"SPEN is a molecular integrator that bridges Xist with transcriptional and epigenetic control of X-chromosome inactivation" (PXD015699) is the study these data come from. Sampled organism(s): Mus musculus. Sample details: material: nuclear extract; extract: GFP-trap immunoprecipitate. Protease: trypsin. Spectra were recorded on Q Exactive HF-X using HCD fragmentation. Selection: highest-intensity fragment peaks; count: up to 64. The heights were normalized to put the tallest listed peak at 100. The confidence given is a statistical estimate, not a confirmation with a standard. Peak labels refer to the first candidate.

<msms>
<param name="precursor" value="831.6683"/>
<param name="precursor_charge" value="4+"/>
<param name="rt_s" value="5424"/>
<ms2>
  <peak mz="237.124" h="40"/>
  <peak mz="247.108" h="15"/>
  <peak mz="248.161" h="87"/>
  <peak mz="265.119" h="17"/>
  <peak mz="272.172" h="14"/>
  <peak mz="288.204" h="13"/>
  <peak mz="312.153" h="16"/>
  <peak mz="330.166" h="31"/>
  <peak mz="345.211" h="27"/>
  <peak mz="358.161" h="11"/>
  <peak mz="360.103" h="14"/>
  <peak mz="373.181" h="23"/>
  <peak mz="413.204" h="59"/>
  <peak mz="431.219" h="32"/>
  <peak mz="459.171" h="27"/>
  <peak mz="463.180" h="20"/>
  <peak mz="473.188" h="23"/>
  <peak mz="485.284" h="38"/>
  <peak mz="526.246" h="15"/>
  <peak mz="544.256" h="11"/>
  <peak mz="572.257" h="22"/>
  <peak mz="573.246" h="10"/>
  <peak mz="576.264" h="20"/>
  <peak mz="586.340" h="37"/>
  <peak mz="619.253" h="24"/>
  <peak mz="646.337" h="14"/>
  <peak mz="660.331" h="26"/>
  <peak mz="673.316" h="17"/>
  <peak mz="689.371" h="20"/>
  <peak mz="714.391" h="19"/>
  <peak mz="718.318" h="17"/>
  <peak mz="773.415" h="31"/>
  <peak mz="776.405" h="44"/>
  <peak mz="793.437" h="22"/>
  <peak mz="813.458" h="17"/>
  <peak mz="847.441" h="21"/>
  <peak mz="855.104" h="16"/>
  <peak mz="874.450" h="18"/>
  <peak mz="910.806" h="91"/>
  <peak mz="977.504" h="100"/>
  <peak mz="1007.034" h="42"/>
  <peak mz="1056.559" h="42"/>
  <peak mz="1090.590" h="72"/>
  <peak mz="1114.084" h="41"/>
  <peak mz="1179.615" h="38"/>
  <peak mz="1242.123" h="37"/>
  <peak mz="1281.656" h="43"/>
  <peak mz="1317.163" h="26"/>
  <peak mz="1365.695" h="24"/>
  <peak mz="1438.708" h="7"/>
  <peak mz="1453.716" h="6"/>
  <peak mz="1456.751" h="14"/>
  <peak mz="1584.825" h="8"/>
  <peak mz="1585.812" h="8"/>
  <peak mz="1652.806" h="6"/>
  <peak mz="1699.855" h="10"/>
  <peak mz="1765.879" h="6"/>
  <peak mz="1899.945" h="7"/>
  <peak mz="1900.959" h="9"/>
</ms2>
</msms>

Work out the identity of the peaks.
237.124 = int. TY-CO; 247.108 = int. TY-H2O; 248.161 = y2; 265.119 = int. TY; 312.153 = b3-H2O; 330.166 = b3; 413.204 = b4-H2O; 431.219 = b4; 526.246 = y4; 576.264 = b5-H2O; 619.253 = int. PAGFMD; 673.316 = b6-H2O; 910.806 = y24^3+; 1007.034 = y17^2+; 1056.559 = y18^2+; 1114.084 = y19^2+; 1179.615 = y20^2+; 1281.656 = y22^2+; 1317.163 = y23^2+; 1365.695 = y24^2+; 1438.708 = y12-H2O; 1456.751 = y12; 1584.825 = y13; 1699.855 = y14; 1899.945 = y16; 1900.959 = y16 M+1

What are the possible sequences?
TDITYPAGFMDVISIDKTGENFRLIYDTK
Confidence: 99%

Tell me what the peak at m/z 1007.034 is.
Assignment for m/z 1007.034: y17^2+, i.e. the last 17 residues (ISIDKTGENFRLIYDTK), charge 2+.

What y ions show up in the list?
y2, y4, y12, y13, y14, y16, y17, y18, y19, y20, y22, y23 and y24.

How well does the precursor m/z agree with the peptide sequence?
Expected m/z 831.6681; deviation +0.3 ppm.

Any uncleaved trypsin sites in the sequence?
2, located after K17 and R23.